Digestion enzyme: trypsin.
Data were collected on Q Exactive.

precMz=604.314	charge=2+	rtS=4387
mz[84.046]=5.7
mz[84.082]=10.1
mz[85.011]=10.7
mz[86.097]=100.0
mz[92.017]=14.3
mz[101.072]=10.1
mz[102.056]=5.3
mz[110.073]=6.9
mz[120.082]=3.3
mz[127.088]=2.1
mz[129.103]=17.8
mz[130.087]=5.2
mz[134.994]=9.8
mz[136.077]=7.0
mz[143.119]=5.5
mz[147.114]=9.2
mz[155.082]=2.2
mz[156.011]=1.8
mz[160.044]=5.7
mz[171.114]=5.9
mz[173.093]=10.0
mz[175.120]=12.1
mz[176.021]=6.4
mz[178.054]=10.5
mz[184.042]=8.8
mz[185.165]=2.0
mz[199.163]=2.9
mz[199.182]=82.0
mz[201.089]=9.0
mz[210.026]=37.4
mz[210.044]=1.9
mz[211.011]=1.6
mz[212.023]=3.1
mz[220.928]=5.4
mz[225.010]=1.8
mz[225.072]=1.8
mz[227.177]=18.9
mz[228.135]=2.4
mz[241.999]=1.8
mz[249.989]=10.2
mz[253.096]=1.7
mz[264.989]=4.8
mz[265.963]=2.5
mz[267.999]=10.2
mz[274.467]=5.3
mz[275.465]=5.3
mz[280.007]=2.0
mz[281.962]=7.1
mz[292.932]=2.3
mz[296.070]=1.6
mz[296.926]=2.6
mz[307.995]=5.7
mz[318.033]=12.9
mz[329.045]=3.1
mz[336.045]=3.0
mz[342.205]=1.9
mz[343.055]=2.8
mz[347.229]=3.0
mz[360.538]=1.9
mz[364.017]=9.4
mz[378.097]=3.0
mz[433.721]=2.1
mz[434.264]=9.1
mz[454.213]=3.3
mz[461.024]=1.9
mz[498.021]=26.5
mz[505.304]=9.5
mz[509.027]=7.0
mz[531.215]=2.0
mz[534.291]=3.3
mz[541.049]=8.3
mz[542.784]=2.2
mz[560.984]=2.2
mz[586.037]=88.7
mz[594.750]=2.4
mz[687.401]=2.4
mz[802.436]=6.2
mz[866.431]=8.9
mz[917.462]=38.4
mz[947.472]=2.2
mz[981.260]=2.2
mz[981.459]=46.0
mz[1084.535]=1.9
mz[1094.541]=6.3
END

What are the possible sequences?
LIDDM[+15.9949]VASSLK (very strong)

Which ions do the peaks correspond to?
ion	m/z
y1	147.114
y3	347.229
y4	434.264
y5	505.304
y8	866.431
y8++	433.721
y9	981.459
y10	1094.541
b2	227.177
b3	342.205
y1-H2O	129.103
y1-NH3	130.087
y8-CH4SO	802.436
y9-CH4SO	917.462
a2	199.182
int(DDM[+15.9949])	378.097
immonium K-NH3	84.082
immonium L/I	86.097

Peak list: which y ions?
y1, y3, y4, y5, y8, y9 and y10.

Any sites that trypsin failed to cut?
Zero missed sites.